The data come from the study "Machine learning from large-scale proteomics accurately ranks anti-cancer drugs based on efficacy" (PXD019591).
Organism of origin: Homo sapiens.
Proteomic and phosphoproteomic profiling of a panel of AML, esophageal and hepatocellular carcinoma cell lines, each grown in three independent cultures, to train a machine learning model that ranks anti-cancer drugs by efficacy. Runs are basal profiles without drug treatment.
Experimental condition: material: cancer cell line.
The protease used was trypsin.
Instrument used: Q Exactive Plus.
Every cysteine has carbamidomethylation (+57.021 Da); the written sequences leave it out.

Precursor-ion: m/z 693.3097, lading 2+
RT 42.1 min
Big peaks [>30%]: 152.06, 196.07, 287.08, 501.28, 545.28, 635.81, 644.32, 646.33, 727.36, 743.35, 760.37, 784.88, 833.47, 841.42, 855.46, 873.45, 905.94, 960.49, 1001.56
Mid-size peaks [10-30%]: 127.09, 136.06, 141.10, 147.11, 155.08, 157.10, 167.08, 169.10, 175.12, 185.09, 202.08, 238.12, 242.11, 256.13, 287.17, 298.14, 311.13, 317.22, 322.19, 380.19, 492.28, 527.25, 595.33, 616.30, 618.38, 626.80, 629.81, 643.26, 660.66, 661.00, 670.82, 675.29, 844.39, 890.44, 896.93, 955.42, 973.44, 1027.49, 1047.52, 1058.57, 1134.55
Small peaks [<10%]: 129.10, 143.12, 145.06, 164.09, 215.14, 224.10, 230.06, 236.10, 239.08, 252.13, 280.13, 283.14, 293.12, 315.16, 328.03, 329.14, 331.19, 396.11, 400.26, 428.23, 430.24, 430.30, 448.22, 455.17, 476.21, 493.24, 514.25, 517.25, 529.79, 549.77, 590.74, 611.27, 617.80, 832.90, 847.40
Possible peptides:
  S[+79.9663]CGPASQSTLGLK (99%)
Precursor error: -0.7 ppm | Backbone bonds with an ion: 7 of 12 | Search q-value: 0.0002 | Precursor neutral mass: 1384.605 Da
Annotated peaks: y(1)-H2O 129.10 | y(1) 147.11 | b(2)-H3PO4 230.06 | int(PAS-H2O) 238.12 | int(PAS) 256.13 | b(3)-H3PO4 287.08 | y(3) 317.22 | b(2) 328.03 | y(4) 430.30 | b(5)-H3PO4 455.17 | y(10)-H2O^2+ 492.28 | y(10)^2+ 501.28 | y(11)^2+ 529.79 | y(6) 618.38 | p-H3PO4^2+ 644.32 | y(8) 833.47 | y(10) 1001.56 | y(11) 1058.57